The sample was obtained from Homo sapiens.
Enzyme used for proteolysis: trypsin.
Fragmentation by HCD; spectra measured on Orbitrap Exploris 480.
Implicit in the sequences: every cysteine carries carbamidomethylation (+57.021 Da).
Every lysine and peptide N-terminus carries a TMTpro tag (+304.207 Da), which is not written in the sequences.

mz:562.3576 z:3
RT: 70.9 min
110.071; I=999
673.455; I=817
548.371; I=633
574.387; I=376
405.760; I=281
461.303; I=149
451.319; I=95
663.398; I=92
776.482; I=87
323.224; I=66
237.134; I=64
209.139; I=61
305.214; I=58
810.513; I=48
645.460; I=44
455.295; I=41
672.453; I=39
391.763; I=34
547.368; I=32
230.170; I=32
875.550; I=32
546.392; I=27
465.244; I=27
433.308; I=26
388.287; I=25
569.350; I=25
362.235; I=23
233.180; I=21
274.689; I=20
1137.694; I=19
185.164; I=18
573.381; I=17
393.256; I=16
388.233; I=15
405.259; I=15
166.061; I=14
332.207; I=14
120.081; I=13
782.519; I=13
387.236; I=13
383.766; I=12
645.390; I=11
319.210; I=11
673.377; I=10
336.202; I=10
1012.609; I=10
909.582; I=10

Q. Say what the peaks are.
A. 451.319 -> y1, 548.371 -> y2, 274.689 -> y2(2+), 663.398 -> y3, 776.482 -> y4, 875.550 -> y5, 1012.609 -> y6, 362.235 -> b1, 461.303 -> b2, 574.387 -> b3, 673.455 -> b4, 810.513 -> b5, 405.760 -> b5(2+), 909.582 -> b6, 455.295 -> b6(2+), 1137.694 -> b8, 569.350 -> b8(2+), 645.390 -> y3-H2O, 433.308 -> a2, 546.392 -> a3, 645.460 -> a4, 782.519 -> a5, 209.139 -> VH-CO internal, 237.134 -> VH internal, 336.202 -> VHV internal, 465.244 -> HVID internal, 110.071 -> imm(H), 305.214 -> cleaved tag

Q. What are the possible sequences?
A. GVIVHVIDPK (0.99)

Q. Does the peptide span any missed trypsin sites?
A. None.